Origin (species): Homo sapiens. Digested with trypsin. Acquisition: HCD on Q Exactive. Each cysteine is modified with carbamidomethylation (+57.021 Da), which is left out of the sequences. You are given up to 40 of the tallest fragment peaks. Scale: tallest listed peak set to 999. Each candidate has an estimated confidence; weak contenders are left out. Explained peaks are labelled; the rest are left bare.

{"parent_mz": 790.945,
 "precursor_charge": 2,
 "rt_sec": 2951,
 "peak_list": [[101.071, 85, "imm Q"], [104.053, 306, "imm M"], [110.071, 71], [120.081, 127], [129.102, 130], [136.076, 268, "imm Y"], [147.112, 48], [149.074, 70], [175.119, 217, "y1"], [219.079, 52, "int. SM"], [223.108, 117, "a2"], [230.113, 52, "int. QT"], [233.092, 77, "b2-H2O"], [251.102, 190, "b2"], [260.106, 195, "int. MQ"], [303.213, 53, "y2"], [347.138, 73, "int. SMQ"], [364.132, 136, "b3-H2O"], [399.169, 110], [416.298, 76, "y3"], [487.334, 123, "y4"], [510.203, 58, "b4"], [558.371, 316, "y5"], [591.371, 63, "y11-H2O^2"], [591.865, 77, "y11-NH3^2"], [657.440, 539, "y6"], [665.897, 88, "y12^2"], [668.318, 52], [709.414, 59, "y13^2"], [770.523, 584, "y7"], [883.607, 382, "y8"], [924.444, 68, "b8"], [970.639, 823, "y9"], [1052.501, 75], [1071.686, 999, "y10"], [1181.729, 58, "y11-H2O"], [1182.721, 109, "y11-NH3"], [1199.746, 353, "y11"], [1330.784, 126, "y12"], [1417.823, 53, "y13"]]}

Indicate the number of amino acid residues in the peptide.
Peptide length = 14 residues.

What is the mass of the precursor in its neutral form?
The m/z less the proton mass (1.00728), all multiplied by 2, is 1579.875 Da.

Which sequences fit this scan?
YSMQTSLIVAALKR
Posterior probability: 99%

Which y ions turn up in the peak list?
y1, y2, y3, y4, y5, y6, y7, y8, y9, y10, y11, y12 and y13.

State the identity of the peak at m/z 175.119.
Peak m/z 175.119 -> y1: the last residue (R), charge 1+.

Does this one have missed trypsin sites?
1 missed, following K13.